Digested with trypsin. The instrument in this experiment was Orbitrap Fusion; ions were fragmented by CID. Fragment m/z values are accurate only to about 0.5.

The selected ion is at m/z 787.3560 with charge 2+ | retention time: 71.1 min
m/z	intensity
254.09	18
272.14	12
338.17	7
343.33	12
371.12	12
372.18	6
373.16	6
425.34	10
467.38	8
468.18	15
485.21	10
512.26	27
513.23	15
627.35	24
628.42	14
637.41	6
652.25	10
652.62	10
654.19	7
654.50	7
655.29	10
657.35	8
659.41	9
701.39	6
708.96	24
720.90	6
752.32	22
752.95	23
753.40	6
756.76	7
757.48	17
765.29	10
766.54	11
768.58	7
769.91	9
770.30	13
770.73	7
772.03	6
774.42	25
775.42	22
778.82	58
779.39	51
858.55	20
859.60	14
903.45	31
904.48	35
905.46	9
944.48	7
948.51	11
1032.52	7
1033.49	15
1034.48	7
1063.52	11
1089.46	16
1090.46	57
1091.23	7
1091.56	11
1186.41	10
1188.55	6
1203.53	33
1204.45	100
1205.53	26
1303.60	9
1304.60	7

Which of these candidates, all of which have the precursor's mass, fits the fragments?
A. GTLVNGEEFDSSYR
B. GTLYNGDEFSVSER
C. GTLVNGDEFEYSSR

Option A, GTLVNGEEFDSSYR. The b and y ions that match come to 13 for A, 5 for B and 9 for C.

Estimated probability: 99%
Identified fragments:
b(3) 272.14
y(2) 338.17
a(4) 343.33
y(3) 425.34
b(5)-18 467.38
b(5) 485.21
y(4) 512.26
y(5) 627.35
b(7)-17 654.50
y(6) 774.42
precursor-18(2+) 778.82
y(7) 903.45
y(8) 1032.52
y(9) 1089.46
y(10) 1203.53